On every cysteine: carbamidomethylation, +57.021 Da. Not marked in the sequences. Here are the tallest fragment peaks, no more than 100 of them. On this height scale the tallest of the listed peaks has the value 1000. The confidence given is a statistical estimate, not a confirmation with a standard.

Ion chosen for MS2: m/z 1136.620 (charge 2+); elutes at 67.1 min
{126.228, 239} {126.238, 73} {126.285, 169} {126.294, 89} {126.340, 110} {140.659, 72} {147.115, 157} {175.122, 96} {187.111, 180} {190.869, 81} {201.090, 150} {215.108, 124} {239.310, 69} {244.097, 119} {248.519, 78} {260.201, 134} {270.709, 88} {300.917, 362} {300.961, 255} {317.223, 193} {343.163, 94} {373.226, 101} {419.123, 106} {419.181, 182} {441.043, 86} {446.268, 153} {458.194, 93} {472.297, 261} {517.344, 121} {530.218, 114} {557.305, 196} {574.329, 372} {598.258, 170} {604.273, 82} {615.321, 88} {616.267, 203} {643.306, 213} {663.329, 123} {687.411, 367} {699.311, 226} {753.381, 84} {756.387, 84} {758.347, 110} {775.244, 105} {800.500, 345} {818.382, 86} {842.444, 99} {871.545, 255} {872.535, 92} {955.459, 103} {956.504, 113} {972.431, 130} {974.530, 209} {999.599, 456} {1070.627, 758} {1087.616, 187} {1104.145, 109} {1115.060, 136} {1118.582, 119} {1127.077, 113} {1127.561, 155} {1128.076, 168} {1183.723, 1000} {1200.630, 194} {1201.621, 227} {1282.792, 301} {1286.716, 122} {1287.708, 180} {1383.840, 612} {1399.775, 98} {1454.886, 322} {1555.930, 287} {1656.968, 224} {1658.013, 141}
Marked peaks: y1 (147.12) | y2 (260.20) | y3 (317.22) | y4 (446.27) | y5 (574.33) | y6 (687.41) | y7 (800.50) | y8 (871.55) | y9 (999.60) | y10 (1070.63) | y11 (1183.72) | y12 (1282.79) | y13 (1383.84) | y14 (1454.89) | y15 (1555.93) | y16 (1656.97) | b2 (215.11) | b4 (343.16) | b5 (458.19) | b7 (616.27) | y5-NH3 (557.31) | b7-H2O (598.26) | b8-H2O (699.31) | a2 (187.11) | internal AGD (244.10)
Ranked matches:
1. DVAGDGTTTATVLAQALIQEGLK (confident, 99%)
Backbone bonds with an ion: 19 of 22 | Protein match: Chaperonin GroEL (groL, A0A1D2LTB7) | Residues: 82-104 | Precursor neutral mass: 2271.225 Da

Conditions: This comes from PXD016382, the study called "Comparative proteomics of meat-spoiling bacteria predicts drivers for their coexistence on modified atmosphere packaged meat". Recorded for this sample: material: bacterial cells; medium: meat simulation medium; time: exponential growth phase. Digestion: trypsin. Fragmentation by HCD; spectra measured on Q Exactive HF-X.